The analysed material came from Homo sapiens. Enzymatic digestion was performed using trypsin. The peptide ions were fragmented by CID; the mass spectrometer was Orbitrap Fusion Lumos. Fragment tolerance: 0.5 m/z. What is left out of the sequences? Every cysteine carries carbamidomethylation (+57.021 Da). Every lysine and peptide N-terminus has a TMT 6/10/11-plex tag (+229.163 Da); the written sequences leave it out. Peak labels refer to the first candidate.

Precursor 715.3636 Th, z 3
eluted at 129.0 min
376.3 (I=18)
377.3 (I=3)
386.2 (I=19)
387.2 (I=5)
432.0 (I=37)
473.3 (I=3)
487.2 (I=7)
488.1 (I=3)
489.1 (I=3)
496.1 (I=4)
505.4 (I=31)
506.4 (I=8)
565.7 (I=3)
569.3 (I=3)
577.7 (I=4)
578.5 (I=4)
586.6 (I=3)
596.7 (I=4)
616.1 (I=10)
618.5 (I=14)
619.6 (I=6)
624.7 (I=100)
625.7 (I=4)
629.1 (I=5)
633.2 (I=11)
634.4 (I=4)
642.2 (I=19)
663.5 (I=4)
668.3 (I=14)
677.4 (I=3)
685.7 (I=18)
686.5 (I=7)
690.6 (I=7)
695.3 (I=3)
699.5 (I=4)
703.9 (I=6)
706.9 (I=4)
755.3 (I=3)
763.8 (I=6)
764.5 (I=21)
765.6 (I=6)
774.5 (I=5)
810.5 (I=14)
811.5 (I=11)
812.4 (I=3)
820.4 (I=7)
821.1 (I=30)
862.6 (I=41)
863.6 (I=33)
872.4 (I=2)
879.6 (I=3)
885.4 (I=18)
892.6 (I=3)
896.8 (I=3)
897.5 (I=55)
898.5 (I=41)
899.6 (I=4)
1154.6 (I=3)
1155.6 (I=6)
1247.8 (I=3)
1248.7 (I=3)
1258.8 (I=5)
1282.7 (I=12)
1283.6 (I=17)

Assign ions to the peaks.
- 376.3: y1
- 377.3: y1 M+1
- 432.0: y5++
- 505.4: y2
- 506.4: y2 M+1
- 618.5: y3
- 619.6: y3 M+1
- 624.7: y8++
- 633.2: b10-H2O++
- 642.2: b10++
- 663.5: b5
- 668.3: y9++
- 810.5: b6
- 820.4: b13++
- 862.6: y5
- 897.5: b7
- 1154.6: b9
- 1247.8: y8
- 1282.7: b10

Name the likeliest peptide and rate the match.
1) DSSGSFSPCQPFLEK [0.99]